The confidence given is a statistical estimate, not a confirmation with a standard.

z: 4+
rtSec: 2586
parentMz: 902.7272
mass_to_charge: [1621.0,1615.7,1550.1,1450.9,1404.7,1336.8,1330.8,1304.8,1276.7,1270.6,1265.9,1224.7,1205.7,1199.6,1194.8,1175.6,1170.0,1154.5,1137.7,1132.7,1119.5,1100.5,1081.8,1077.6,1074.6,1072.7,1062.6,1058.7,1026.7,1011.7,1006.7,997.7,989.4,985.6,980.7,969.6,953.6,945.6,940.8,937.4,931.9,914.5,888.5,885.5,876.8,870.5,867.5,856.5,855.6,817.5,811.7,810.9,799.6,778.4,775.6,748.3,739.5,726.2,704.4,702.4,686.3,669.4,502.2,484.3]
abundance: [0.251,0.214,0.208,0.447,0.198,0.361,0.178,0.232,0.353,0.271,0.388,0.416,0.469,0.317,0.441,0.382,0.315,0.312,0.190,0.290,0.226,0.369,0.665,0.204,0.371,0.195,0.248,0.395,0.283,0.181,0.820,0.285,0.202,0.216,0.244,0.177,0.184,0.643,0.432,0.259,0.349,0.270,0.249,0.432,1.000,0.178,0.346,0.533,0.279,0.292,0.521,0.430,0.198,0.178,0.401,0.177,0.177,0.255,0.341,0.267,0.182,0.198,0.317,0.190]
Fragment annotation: b12++ (686.3), y13++ (726.2), y6 (739.5), y14++ (775.6), y7 (867.5), y16++ (876.8), b8 (937.4), y17++ (940.8), y8 (980.7), b17-H2O++ (985.6), y9 (1081.8), b9 (1100.5), y20++ (1119.5), y21++ (1170.0), y10 (1194.8), b10 (1199.6), y11 (1265.9), b11 (1270.6), y12 (1336.8), y13 (1450.9), y14 (1550.1), b14 (1615.7), y15 (1621.0)
Sequences that fit:
1) MKFEGTENYVATDELQMAVNAAITLQRPLLIK (confidence 99%)
Modifications: none
Elemental formula: C160H263N41O49S2
Precursor mass error: +0.2 ppm
Explained intensity: 39%
Order taken from the database: M1-N8, D13-E14, R27-K32

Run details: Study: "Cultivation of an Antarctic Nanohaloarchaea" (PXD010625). Conditions of this sample: run type: fraction series; organism: Candidatus Nanohaloarchaeum antarcticus with Halorubrum lacusprofundi (enrichment co-culture); material: cells (whole cell protein extract); extract: SDS-PAGE gel slice, in-gel trypsin digest; fraction: gel slice below 52 kDa. Proteins were subjected to digestion with trypsin. Tandem mass spectra were obtained on Orbitrap Fusion Lumos. Fragment masses are of low resolution, good to about 0.5 m/z.